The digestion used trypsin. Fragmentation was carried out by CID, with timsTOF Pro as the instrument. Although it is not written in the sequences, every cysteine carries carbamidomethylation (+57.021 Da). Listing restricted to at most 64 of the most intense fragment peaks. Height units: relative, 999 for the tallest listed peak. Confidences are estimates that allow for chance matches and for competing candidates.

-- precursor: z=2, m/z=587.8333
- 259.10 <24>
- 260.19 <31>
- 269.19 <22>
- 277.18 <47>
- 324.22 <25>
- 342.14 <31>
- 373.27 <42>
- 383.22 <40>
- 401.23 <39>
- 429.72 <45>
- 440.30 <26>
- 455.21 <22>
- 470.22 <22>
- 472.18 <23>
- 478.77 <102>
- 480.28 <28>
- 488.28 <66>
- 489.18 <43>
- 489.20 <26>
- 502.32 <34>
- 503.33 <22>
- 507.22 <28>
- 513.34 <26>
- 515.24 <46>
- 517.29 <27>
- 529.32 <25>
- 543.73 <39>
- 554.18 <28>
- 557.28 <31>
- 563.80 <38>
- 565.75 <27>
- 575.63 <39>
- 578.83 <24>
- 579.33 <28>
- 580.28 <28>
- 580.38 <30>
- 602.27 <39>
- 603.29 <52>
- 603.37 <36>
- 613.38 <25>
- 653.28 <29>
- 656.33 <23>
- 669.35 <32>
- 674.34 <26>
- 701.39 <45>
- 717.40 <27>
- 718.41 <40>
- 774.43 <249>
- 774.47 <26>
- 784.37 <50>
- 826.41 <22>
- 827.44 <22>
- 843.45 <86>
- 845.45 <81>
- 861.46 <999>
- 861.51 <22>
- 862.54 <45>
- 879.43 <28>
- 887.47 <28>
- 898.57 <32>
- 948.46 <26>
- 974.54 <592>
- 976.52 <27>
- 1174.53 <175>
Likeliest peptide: SLLSGNTELKI (almost certain)
PTMs: none | Theoretical neutral mass: 1173.6605 Da | Share of listed intensity explained: 58% | Bond coverage: 8 of 10 | Specificity: one end was not made by the enzyme
Fragment annotation:
260.19 y2+
373.27 y3+
383.22 b4-H2O+
401.23 b4+
478.77 y9-H2O++
502.32 y4+
578.83 parent-H2O++
579.33 parent-NH3++
603.37 y5+
656.33 b7-NH3+
717.40 y6+
774.43 y7+
784.37 b8-H2O+
843.45 y8-H2O+
861.46 y8+
974.54 y9+